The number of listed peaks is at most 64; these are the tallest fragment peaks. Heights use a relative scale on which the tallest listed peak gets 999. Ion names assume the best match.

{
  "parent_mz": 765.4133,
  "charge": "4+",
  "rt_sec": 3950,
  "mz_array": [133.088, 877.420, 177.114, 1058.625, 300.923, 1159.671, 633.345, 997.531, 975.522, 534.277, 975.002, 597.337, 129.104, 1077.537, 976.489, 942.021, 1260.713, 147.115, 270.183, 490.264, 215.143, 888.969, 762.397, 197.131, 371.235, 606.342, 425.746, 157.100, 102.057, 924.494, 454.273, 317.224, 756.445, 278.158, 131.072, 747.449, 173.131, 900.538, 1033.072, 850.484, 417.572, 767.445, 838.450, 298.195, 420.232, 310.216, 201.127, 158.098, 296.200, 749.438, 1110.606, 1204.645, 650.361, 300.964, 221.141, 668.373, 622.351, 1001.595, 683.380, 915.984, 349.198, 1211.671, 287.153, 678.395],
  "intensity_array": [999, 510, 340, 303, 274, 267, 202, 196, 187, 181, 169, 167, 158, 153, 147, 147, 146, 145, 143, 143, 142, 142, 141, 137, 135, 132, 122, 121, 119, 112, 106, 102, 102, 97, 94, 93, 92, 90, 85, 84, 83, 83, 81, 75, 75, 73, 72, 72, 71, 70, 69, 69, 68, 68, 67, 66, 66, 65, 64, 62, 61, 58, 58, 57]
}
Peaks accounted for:
- 147.115: y1 +K
- 278.158: y2 +M
- 349.198: y3 +A
- 420.232: y4 +A
- 534.277: y5 +N
- 633.345: y6 +V
- 762.397: y7 +E
- 877.420: y8 +D
- 976.489: y9 +V
- 1077.537: y10 +T
- 838.450: y15 2+
- 888.969: y16 2+ +T
- 924.494: y17 2+ +A
- 975.002: y18 2+ +T
- 197.131: b2 +VP
- 296.200: b3 +V
- 668.373: b7
- 767.445: b8 +V
- 997.531: b10 +TE
- 1110.606: b11 +L
- 1211.671: b12 +T
- 942.021: b18 2+
- 129.104: y1-H2O
- 915.984: y17-NH3 2+
- 650.361: b7-H2O
- 749.438: b8-H2O
- 850.484: b9-H2O
- 1033.072: b20-H2O 2+
- 1204.645: b23-H2O 2+
- 310.216: int PVI
- 102.057: E immonium
Best candidate: VPVIDGSVTELTATLEKEVTVDEVNAAMK (secure, 98%)
Calculated mass: 3057.5791 Da
Bonds covered: 20 of 28
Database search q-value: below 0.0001
Neutral mass: 3057.624 Da
Probably mixed in: GVLTTGTEIEIVGLK (2+, m/z 765.46): b2 157.100, b3 270.183, y3 317.224, b4 371.235, y9 1001.595, y10 1058.625, y11 1159.671, y12 1260.713

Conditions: enzyme=trypsin. The measurements used Q Exactive HF-X as the mass spectrometer and HCD for fragmentation.